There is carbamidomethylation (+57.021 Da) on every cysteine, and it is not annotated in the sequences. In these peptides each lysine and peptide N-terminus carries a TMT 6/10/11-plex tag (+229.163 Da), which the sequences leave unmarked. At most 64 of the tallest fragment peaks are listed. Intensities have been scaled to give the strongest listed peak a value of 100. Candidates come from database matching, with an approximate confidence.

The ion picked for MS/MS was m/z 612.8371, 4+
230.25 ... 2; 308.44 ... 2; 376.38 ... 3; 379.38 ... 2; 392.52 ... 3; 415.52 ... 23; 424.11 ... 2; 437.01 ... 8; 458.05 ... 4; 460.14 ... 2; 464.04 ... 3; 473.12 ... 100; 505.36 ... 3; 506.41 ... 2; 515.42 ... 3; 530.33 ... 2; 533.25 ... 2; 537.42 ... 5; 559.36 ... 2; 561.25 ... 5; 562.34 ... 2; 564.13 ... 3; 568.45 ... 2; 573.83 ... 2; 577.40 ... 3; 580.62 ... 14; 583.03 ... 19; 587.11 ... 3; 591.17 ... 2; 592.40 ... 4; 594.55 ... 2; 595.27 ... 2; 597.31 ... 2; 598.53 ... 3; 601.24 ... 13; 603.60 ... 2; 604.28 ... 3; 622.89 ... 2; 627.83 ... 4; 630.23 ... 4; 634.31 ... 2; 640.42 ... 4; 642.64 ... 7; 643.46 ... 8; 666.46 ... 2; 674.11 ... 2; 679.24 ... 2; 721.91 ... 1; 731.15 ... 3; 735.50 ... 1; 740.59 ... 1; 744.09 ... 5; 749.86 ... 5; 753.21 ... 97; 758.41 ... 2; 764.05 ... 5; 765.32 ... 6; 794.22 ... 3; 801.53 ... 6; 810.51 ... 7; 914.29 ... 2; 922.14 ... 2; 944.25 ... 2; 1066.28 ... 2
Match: TQRVDDPQDVFKPTTSR
P(correct): 99%
Elemental formula: C100[13C]8H176N28[15N]2O34; Intensity explained: 58%; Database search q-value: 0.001; Protein's organism: Homo sapiens; Stretches of unproven order: T1-D5, P7-Q8, V10-K12, P13-R17
Marked peaks:
230.25 ... 2 ?; 308.44 ... 2 ?; 376.38 ... 3 ?; 379.38 ... 2 ?; 392.52 ... 3 ?; 415.52 ... 23 b5^2; 424.11 ... 2 ?; 437.01 ... 8 ?; 458.05 ... 4 ?; 460.14 ... 2 ?; 464.04 ... 3 ?; 473.12 ... 100 b6^2; 505.36 ... 3 ?; 506.41 ... 2 ?; 515.42 ... 3 ?; 530.33 ... 2 ?; 533.25 ... 2 ?; 537.42 ... 5 ?; 559.36 ... 2 ?; 561.25 ... 5 y5; 562.34 ... 2 y5 isotope; 564.13 ... 3 ?; 568.45 ... 2 ?; 573.83 ... 2 ?; 577.40 ... 3 ?; 580.62 ... 14 ?; 583.03 ... 19 y8^2; 587.11 ... 3 ?; 591.17 ... 2 ?; 592.40 ... 4 ?; 594.55 ... 2 ?; 595.27 ... 2 ?; 597.31 ... 2 b3-H2O; 598.53 ... 3 ?; 601.24 ... 13 ?; 603.60 ... 2 ?; 604.28 ... 3 ?; 622.89 ... 2 ?; 627.83 ... 4 ?; 630.23 ... 4 ?; 634.31 ... 2 ?; 640.42 ... 4 y9^2; 642.64 ... 7 ?; 643.46 ... 8 ?; 666.46 ... 2 ?; 674.11 ... 2 ?; 679.24 ... 2 ?; 721.91 ... 1 ?; 731.15 ... 3 ?; 735.50 ... 1 ?; 740.59 ... 1 ?; 744.09 ... 5 ?; 749.86 ... 5 ?; 753.21 ... 97 y11^2; 758.41 ... 2 ?; 764.05 ... 5 ?; 765.32 ... 6 ?; 794.22 ... 3 ?; 801.53 ... 6 ?; 810.51 ... 7 y12^2; 914.29 ... 2 ?; 922.14 ... 2 ?; 944.25 ... 2 ?; 1066.28 ... 2 ?

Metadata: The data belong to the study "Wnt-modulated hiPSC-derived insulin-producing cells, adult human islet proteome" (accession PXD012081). The specimen is from Homo sapiens. Sample details: run type: fraction series; material: hiPSC-derived pancreatic endocrine cells and adult pancreatic islets (mixed in TMT pool); extract: basic pH reversed-phase peptide fraction. For digestion, trypsin was used. Peptides were fragmented with CID and the spectra were recorded on Orbitrap Fusion. Fragment masses are of low resolution, good to about 0.5 m/z.